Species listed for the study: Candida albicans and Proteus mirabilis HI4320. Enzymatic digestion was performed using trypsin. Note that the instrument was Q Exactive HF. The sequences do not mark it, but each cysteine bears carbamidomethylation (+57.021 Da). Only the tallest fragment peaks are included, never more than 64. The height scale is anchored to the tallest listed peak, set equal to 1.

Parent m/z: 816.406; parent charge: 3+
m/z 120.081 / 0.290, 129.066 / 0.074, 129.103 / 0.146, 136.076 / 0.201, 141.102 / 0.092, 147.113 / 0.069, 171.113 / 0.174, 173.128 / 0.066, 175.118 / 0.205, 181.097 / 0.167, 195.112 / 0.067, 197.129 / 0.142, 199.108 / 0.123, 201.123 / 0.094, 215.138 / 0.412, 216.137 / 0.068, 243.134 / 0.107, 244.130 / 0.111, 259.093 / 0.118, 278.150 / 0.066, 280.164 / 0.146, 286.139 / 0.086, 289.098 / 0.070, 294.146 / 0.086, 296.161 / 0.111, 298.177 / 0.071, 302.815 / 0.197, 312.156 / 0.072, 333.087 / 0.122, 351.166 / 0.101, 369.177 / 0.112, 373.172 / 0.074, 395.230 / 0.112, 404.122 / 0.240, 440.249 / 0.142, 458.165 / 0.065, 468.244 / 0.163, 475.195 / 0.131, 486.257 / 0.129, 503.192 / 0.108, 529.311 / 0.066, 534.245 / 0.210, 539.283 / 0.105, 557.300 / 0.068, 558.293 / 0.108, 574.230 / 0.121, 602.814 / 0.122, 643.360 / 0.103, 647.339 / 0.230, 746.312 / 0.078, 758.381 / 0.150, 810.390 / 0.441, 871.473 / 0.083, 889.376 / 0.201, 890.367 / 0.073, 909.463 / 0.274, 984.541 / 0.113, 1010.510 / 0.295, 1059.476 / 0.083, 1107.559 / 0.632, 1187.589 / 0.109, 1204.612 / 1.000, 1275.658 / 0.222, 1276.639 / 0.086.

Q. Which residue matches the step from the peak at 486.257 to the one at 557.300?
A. The two peaks differ by 71.043; this matches alanine (A), residue mass 71.037.

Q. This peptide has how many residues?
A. 23 residues.

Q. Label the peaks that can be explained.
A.
y1+ +R: 175.118
y4+ +CQA: 534.245
y5+ +L: 647.339
y6+ +Y: 810.390
y7+ +V: 909.463
y8+ +T: 1010.510
y9+ +P: 1107.559
y10+ +P: 1204.612
y10++: 602.814
y11+ +A: 1275.658
b2+ +EI: 243.134
b5+ +SGV: 486.257
b6+ +A: 557.300
b9+ +GCD: 889.376
b11+ +VA: 1059.476
y10-NH3+: 1187.589
b3-H2O+: 312.156
b4-H2O+: 369.177
b5-H2O+: 468.244
b6-H2O+: 539.283
a2+: 215.138
internal AG: 129.066
internal VA: 171.113
internal IS-CO: 173.128
internal PT-H2O: 181.097
internal PP: 195.112
internal PT: 199.108
internal IS: 201.123
internal SGV: 244.130
internal PPT-H2O: 278.150
internal PTV-H2O: 280.164
internal DVA: 286.139
internal CQ: 289.098
internal PPT: 296.161
internal PTV: 298.177
internal GCD: 333.087
internal PPTV: 395.230
internal AGCD: 404.122
internal PPTVY: 558.293
imm Y: 136.076

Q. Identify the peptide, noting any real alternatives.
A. EISGVAGCDVAIAPPTVYLCQAR (very high)
Likely co-fragmented peptide: EEFGGELLDGGPWVK (2+, m/z 816.90): y1+ 147.113, b2+ 259.093, y4+ 529.311, y6+ 643.360, y7+ 758.381, y8+ 871.473